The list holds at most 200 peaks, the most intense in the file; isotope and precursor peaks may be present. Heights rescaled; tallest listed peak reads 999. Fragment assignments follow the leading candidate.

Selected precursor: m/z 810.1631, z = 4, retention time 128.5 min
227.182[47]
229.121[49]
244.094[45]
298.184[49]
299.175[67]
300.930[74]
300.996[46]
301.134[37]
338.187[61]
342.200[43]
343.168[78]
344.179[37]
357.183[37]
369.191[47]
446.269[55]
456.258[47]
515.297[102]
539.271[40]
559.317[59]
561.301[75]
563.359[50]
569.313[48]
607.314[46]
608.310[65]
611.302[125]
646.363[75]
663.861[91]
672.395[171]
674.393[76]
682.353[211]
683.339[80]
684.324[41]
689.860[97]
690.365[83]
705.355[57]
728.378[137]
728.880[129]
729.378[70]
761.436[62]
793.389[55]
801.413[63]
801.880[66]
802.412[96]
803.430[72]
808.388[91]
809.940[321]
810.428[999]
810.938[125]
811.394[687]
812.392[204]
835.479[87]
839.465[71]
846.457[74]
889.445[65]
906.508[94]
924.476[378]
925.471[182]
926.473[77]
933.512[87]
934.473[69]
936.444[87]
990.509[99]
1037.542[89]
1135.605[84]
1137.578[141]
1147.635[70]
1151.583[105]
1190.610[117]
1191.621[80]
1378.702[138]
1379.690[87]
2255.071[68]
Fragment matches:
338.187 → y2
611.302 → y4
682.353 → y5
924.476 → y7
1037.542 → y8
1151.583 → y9
299.175 → b3
801.880 → b14(2+)
793.389 → b14-NH3(2+)
925.471 → y7+i
926.473 → y7+2i
Peptide call: GQIC(cam)WYQKPGVGLDAINDANLLEAC(cam)IYR (highly likely)
Formula: C143H221N39O43S2
Backbone bonds with an ion: 8 of 27
Source protein: Farnesyl pyrophosphate synthase (FDPS, P14324)
Protein positions: 180-207
Neutral mass: 3236.623 Da

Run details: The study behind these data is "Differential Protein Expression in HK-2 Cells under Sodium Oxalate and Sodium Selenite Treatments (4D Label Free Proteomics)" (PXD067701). This one is from Homo sapiens. Conditions of this sample: strain: HK-2; material: cells. Proteolysis was carried out with trypsin. Run on Q Exactive, fragmented with HCD.